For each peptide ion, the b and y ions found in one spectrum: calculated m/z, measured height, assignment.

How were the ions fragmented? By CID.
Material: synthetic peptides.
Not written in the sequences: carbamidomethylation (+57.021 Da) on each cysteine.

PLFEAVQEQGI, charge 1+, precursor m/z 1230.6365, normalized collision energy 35
358.21 : 2 b3
446.22 : 1 y4
487.26 : 15 b4
558.29 : 36 b5
574.28 : 9 y5
657.36 : 56 b6
673.35 : 6 y6
744.39 : 6 y7
785.42 : 48 b7
873.43 : 3 y8
914.46 : 84 b8
1020.50 : 7 y9
1042.52 : 100 b9
1099.54 : 41 b10
1133.58 : 1 y10

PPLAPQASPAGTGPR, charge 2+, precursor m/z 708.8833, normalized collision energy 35
272.17 : 1 y2
308.20 : 8 b3
328.18 : 1 y7^2
329.19 : 1 y3
371.70 : 1 y8^2
379.23 : 30 b4
407.21 : 1 y9^2
430.24 : 1 y4
471.24 : 1 y10^2
476.29 : 1 b5
487.26 : 1 y5
519.77 : 15 y11^2
555.29 : 5 y12^2
558.30 : 1 y6
604.35 : 2 b6
611.83 : 1 y13^2
655.35 : 10 y7
660.36 : 16 y14^2
675.38 : 3 b7
742.38 : 10 y8
762.41 : 3 b8
813.42 : 10 y9
859.47 : 1 b9
930.50 : 1 b10
941.48 : 3 y10
987.53 : 1 b11
1038.53 : 100 y11
1088.57 : 1 b12
1109.57 : 16 y12
1145.59 : 1 b13
1222.65 : 6 y13
1242.65 : 1 b14
1319.71 : 3 y14

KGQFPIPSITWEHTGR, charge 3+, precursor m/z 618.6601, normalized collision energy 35
175.12 : 2 y1
186.12 : 6 b2
231.13 : 7 b4^2
232.14 : 5 y2
235.63 : 15 y4^2
279.66 : 5 b5^2
300.15 : 7 y5^2
314.18 : 7 b3
333.19 : 23 y3
336.20 : 2 b6^2
393.19 : 22 y6^2
428.24 : 7 b8^2
443.71 : 36 y7^2
461.25 : 22 b4
470.25 : 62 y4
500.25 : 27 y8^2
535.31 : 29 b10^2
543.77 : 29 y9^2
558.30 : 25 b5
592.30 : 100 y10^2
599.29 : 79 y5
628.35 : 10 b11^2
648.84 : 20 y11^2
671.39 : 70 b6
697.36 : 49 y12^2
761.40 : 23 b13^2
768.44 : 18 b7
770.90 : 23 y13^2
785.37 : 69 y6
811.92 : 25 b14^2
834.93 : 20 y14^2
855.47 : 37 b8
863.44 : 67 y15^2
886.42 : 46 y7
968.56 : 25 b9
999.50 : 6 y8
1069.60 : 26 b10
1086.53 : 5 y9
1183.59 : 19 y10
1255.68 : 4 b11
1296.67 : 1 y11
1384.73 : 4 b12
1393.72 : 3 y12
1540.79 : 1 y13

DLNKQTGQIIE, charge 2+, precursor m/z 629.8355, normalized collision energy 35
229.12 : 3 b2
261.14 : 17 y2
300.16 : 1 b5^2
343.16 : 2 b3
374.23 : 8 y3
379.20 : 1 b7^2
443.22 : 4 b8^2
458.76 : 1 y8^2
471.26 : 7 b4
499.77 : 62 b9^2
502.29 : 3 y4
515.78 : 7 y9^2
556.31 : 100 b10^2
559.31 : 10 y5
572.32 : 3 y10^2
599.31 : 9 b5
660.36 : 9 y6
700.36 : 17 b6
757.38 : 3 b7
788.41 : 6 y7
885.44 : 25 b8
916.51 : 6 y8
998.53 : 57 b9
1030.55 : 6 y9
1111.61 : 7 b10

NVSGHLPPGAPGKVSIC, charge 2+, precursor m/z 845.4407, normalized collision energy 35
292.13 : 1 y2
379.16 : 1 y3
416.22 : 6 y8^2
430.22 : 1 b9^2
478.23 : 3 y4
493.26 : 1 y10^2
495.23 : 8 b5
514.27 : 1 b11^2
541.79 : 1 y11^2
542.78 : 1 b12^2
598.33 : 1 y12^2
606.33 : 1 y5
606.83 : 1 b13^2
608.32 : 60 b6
656.36 : 6 b14^2
663.35 : 1 y6
666.86 : 1 y13^2
695.37 : 3 y14^2
699.88 : 3 b15^2
705.37 : 4 b7
738.89 : 10 y15^2
756.42 : 17 b16^2
760.40 : 19 y7
788.42 : 5 y16^2
802.42 : 1 b8
831.44 : 3 y8
859.44 : 1 b9
888.46 : 5 y9
930.48 : 29 b10
985.51 : 5 y10
1027.53 : 1 b11
1082.57 : 100 y11
1084.55 : 3 b12
1195.65 : 8 y12
1212.65 : 3 b13
1311.72 : 3 b14
1332.71 : 1 y13
1389.73 : 1 y14
1398.75 : 2 b15
1476.76 : 1 y15
1511.83 : 1 b16
1575.83 : 1 y16

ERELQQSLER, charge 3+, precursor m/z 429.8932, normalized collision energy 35
143.58 : 1 b2^2
175.12 : 6 y1
208.10 : 1 b3^2
209.13 : 2 y3^2
252.64 : 10 y4^2
264.64 : 3 b4^2
286.15 : 2 b2
304.16 : 32 y2
316.67 : 28 y5^2
328.67 : 72 b5^2
380.70 : 9 y6^2
392.70 : 59 b6^2
415.19 : 3 b3
417.25 : 51 y3
436.22 : 5 b7^2
437.24 : 1 y7^2
492.76 : 11 b8^2
501.76 : 1 y8^2
504.28 : 100 y4
528.28 : 15 b4
557.28 : 2 b9^2
579.81 : 1 y9^2
632.34 : 77 y5
656.34 : 20 b5
760.39 : 1 y6
784.39 : 2 b6
871.43 : 1 b7

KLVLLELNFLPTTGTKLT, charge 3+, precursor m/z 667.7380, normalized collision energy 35
233.15 : 3 y2
242.19 : 1 b2
260.16 : 1 y5^2
284.22 : 1 b5^2
310.68 : 2 y6^2
341.25 : 3 b3
361.21 : 3 y7^2
361.24 : 3 y3
405.28 : 1 b7^2
409.73 : 25 y8^2
454.34 : 4 b4
462.29 : 3 y4
462.30 : 3 b8^2
466.28 : 4 y9^2
519.31 : 11 y5
535.83 : 23 b9^2
567.42 : 11 b5
592.38 : 24 b10^2
620.36 : 33 y6
653.37 : 19 y12^2
691.43 : 40 b12^2
696.47 : 3 b6
717.90 : 3 y13^2
721.41 : 5 y7
741.95 : 7 b13^2
770.46 : 5 b14^2
774.44 : 2 y14^2
809.55 : 3 b7
818.46 : 47 y8
820.98 : 8 b15^2
880.51 : 3 y16^2
885.03 : 38 b16^2
923.59 : 4 b8
931.55 : 3 y9
937.06 : 6 y17^2
941.57 : 100 b17^2
1070.66 : 13 b9
1078.61 : 1 y10
1183.74 : 17 b10
1192.66 : 1 y11
1381.85 : 1 b12
1482.89 : 1 b13